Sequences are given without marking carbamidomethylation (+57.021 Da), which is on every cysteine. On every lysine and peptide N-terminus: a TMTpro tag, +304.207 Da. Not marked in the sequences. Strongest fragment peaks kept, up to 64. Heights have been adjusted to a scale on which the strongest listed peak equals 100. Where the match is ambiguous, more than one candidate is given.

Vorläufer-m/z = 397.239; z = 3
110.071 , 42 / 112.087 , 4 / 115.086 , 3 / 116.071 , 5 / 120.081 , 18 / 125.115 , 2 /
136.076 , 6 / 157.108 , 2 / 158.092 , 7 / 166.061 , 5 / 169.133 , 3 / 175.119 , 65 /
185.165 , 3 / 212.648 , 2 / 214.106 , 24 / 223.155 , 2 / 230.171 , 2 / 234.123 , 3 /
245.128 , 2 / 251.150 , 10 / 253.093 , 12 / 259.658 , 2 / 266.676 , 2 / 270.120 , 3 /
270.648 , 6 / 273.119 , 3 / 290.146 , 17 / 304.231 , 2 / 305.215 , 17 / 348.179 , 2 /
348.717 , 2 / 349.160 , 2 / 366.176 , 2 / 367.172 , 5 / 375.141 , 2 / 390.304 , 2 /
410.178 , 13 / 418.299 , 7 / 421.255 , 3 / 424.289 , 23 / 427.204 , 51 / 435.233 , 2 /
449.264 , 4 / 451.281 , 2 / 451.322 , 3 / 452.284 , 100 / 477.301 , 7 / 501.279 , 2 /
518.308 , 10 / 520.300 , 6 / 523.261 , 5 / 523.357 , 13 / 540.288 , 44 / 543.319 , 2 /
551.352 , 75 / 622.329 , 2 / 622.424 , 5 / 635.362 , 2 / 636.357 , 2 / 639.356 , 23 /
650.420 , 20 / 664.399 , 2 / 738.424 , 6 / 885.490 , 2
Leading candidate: FVVIHDR - secure, 99%
PTMs: only the fixed ones; Molecular formula: C49[13C]7H89N13[15N]2O13; Theoretical neutral mass: 1188.6940 Da; Backbone bonds with an ion: 6 of 6; Protein: DNA methyltransferase 1-associated protein 1 (DMAP1, Q9NPF5); Residues: 171-177; Precursor neutral mass: 1188.695 Da
Peak identities: imm. H (110.071), imm. R-NH3 (112.087), imm. F (120.081), y1-H2O+ (157.108), y1-NH3+ (158.092), y1+ (175.119), y3++ (214.106), internal-IH-CO (223.155), internal-IH (251.150), internal-HD (253.093), y4++ (270.648), y2-NH3+ (273.119), y2+ (290.146), intact tag (305.215), internal-IHD (366.176), y3-NH3+ (410.178), a1+ (424.289), y3+ (427.204), b1+ (452.284), y4-NH3+ (523.261), a2+ (523.357), y4+ (540.288), b2+ (551.352), y5-NH3+ (622.329), a3+ (622.424), y5+ (639.356), b3+ (650.420), y6+ (738.424)

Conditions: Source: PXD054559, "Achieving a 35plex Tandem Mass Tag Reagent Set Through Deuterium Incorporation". Species: Homo sapiens. The sample: material: cells. Digestion: trypsin. The experiment used HCD for fragmentation.